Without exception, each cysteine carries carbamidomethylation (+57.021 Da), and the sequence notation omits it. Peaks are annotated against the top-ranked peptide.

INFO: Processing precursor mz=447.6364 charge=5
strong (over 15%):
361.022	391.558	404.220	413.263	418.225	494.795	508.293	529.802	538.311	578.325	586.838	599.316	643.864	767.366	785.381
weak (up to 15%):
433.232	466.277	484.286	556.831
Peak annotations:
586.838 y10^2
391.558 y10^3
538.311 y9^2
599.316 b5
785.381 b7
494.795 y8^2
643.864 y11^2
767.366 b7-18
529.802 y9-17^2
578.325 y10-17^2
413.263 y7^2
484.286 b4
466.277 b4-18
ID: ERVVDEGYNPSYGARPLRR 0.90
Modifications: none
Formula: C96H152N32O30
Calculated monoisotopic mass: 2233.1352 Da
Precursor error: +4.6 ppm
Matched intensity: 77%
Cleavages seen: 8 of 18
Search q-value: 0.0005
Precursor neutral mass: 2233.146 Da

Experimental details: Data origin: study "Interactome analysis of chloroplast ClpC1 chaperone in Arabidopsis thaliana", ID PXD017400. Material from Arabidopsis thaliana was analysed. The sample: material: rosette leaf, StrepTactin affinity eluate. The peptides come from proteins digested with trypsin. The instrument used was Q Exactive.